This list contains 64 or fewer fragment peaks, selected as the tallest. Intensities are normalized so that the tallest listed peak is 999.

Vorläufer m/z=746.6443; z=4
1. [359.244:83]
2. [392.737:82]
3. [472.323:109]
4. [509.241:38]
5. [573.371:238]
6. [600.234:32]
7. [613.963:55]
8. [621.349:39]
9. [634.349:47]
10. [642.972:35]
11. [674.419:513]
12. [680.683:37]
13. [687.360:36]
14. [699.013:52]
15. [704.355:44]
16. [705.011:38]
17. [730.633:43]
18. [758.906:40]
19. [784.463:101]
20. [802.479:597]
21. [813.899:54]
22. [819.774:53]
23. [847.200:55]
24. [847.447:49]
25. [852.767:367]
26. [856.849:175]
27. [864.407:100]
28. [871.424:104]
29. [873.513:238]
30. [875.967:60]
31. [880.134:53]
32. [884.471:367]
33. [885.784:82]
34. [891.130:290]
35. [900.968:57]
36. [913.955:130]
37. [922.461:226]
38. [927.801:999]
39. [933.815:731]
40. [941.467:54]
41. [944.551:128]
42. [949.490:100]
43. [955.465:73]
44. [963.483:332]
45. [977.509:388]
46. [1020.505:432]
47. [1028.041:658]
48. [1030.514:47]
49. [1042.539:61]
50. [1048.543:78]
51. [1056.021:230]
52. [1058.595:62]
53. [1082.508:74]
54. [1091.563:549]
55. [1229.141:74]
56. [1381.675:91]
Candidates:
1. ALQNTC[+57.0215]LKTWGGRPENVNAAQTTLLAR [99%]
Formula: C127H211N41O40S
Precursor mass error: +0.8 ppm
Share of listed intensity explained: 60%
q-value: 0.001
Taxon: Arabidopsis thaliana
Measured neutral mass: 2982.548 Da
Residues the ladder does not order: A1-L2, N4-K8, G11-N16, L25-R27
Fragment assignments: {"y3": 359.24, "y7-H2O 2+": 392.74, "y4": 472.32, "y5": 573.37, "y6": 674.42, "b18 3+": 680.68, "b19 3+": 704.36, "y7-H2O": 784.46, "y7": 802.48, "y16-NH3 2+": 847.45, "y8": 873.51, "y17-NH3 2+": 875.97, "y17 2+": 884.47, "y24 3+": 891.13, "b16 2+": 913.96, "y25 3+": 933.82, "y9": 944.55, "b17 2+": 963.48, "y18 2+": 977.51, "b18 2+": 1020.51, "y19 2+": 1028.04, "b19 2+": 1056.02, "y10": 1058.60}

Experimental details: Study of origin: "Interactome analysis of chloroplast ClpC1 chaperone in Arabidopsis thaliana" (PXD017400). The sample material stems from Arabidopsis thaliana. The peptides come from proteins digested with trypsin. Measured on Q Exactive.